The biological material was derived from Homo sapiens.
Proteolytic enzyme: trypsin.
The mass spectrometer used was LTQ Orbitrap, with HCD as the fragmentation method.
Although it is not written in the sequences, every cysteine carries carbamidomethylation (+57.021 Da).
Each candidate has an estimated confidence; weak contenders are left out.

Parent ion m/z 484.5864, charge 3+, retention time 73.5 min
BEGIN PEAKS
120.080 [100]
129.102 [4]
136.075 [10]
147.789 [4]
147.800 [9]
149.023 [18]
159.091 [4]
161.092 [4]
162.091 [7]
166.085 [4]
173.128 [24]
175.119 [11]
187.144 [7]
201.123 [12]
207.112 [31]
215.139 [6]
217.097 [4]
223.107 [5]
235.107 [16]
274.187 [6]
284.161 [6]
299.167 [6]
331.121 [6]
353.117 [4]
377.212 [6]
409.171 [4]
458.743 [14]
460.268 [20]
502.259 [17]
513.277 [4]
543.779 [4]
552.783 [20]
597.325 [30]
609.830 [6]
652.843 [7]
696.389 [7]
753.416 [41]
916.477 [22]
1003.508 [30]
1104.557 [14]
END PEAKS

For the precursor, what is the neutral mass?
The m/z less the proton mass (1.00728), all multiplied by 3, is 1450.737 Da.

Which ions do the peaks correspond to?
175.119 y1 +R
274.187 y2 +V
460.268 y3 +W
597.325 y4 +H
299.167 y4++
696.389 y5 +V
753.416 y6 +G
377.212 y6++
916.477 y7 +Y
458.743 y7++
1003.508 y8 +S
502.259 y8++
1104.557 y9 +T
552.783 y9++
652.843 y11++ +SL
235.107 b2 +FS
543.779 y9-H2O++
217.097 b2-H2O
207.112 a2
173.128 int. SL-CO
187.144 int. LT-CO
201.123 int. SL
215.139 int. LT
409.171 int. TSYG
120.080 F immonium
136.075 Y immonium
159.091 W immonium

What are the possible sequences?
FSLTSYGVHWVR (prob. 99%)

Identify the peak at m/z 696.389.
Ion y5 is the peak at m/z 696.389: the last 5 residues (VHWVR), charge 1+.

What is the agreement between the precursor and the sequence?
Theoretical m/z 484.5859; mass error +1.1 ppm.

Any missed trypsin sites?
None.

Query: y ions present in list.
y1, y2, y3, y4, y5, y6, y7, y8, y9 and y11.